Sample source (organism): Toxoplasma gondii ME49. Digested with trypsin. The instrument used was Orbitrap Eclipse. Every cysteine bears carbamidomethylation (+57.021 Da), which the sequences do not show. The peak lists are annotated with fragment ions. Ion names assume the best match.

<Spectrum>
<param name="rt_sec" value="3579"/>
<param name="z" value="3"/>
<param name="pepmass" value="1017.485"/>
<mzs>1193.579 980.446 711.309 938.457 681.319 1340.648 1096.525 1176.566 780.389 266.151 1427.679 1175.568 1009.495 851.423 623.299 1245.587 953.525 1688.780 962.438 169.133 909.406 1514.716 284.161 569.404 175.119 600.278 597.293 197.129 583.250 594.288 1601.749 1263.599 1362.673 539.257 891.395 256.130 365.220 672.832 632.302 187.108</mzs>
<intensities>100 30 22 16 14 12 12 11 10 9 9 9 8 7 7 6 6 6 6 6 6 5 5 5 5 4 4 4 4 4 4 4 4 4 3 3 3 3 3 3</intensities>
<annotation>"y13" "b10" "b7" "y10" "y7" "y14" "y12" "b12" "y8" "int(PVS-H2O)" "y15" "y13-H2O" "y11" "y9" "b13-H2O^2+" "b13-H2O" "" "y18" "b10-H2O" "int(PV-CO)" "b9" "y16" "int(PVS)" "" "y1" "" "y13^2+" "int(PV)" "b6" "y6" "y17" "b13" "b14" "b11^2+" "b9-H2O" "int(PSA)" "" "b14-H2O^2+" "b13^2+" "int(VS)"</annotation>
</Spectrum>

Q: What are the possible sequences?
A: ASADTHQPTAPVSVSSSSFPSASAVSSSSSAR [99%]

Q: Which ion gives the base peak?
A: m/z 1193.579 is due to y13, that is, the last 13 residues (PSASAVSSSSSAR), charge 1+.

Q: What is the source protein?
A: Enhancer of polycomb-like protein (TGME49_225000, S8EXA0), residues 530 to 561.

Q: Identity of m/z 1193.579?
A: The peak at m/z 1193.579 is the ion y13, which here means the last 13 residues (PSASAVSSSSSAR), charge 1+.